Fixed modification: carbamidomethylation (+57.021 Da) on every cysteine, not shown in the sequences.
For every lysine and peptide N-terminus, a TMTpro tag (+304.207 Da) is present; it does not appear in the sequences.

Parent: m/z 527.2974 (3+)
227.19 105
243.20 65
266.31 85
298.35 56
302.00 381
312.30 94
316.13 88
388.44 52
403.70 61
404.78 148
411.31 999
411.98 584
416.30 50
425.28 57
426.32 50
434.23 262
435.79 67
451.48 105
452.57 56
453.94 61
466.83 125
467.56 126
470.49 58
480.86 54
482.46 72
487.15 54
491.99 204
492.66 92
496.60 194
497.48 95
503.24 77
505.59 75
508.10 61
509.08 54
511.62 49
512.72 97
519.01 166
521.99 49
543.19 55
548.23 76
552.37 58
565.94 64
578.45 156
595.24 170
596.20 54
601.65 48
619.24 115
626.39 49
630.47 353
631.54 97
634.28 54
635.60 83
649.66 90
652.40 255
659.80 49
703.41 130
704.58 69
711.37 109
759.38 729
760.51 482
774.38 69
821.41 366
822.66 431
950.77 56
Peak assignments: 266.31 is b2++; 298.35 is y5++; 312.30 is y2; 411.31 is y7++; 425.28 is y3; 434.23 is b1; 466.83 is y8-H2O++; 503.24 is a2; 578.45 is b8++; 595.24 is y5; 596.20 is y5 isotope; 630.47 is b3; 631.54 is b3 isotope; 703.41 is b10++; 759.38 is b4; 821.41 is y7
Assignment: T(fo)PVEPEVAIHR
Assignment confidence: 90%
Modified residues: formylation on T1 | Theoretical neutral mass: 1578.8690 Da | Explained intensity: 41% | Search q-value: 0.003 | Protein: Small ribosomal subunit protein uS10 (Rps20, P60867) | Residues: 9-19 | Precursor neutral mass: 1578.870 Da

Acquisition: Organism(s): Mus musculus. The enzyme used for digestion was trypsin. Measured on Orbitrap Eclipse (CID). Fragments were measured at unit resolution, so match them within 0.5 m/z.